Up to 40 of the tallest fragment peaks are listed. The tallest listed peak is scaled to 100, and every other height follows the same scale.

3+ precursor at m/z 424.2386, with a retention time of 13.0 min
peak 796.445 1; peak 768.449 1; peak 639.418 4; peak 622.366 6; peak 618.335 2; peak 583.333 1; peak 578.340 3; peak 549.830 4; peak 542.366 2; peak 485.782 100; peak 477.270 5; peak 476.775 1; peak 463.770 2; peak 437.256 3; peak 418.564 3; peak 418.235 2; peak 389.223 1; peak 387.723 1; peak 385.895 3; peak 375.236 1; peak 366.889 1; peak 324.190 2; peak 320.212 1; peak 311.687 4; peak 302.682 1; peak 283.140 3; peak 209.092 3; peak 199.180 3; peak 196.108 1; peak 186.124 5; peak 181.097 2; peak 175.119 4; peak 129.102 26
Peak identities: 175.119: y1, 375.236: y3, 618.335: y5, 387.723: y6^2, 437.256: y7^2, 485.782: y8^2, 324.190: y8^3, 549.830: y9^2, 366.889: y9^3, 578.340: y10^2, 385.895: y10^3, 476.775: y8-H2O^2, 477.270: y8-NH3^2, 283.140: b3-H2O, 418.235: prec-H2O^3, 418.564: prec-NH3^3, 186.124: int GK
Candidate peptides:
1. DGKPVRGWTVR (confident)
Modifications: none; Molecular formula: C56H91N19O15; Mass error: -0.2 ppm; Intensity explained: 70%; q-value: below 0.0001; Species: Akkermansia muciniphila; Order taken from the database: G7-W8, T9-V10

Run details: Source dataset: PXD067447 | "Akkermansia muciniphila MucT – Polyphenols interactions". This sample is of Akkermansia muciniphila ATCC BAA-835 origin. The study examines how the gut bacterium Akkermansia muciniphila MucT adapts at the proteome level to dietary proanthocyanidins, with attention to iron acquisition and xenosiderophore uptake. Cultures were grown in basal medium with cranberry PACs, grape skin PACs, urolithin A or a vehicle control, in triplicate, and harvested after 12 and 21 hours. Conditions of this sample: strain: MucT (ATCC BAA-835); material: cells; medium: basal medium; treatment: vehicle control; time: 12 h. The enzyme used for digestion was trypsin. Note that the data were acquired on Orbitrap Exploris 480 with HCD fragmentation.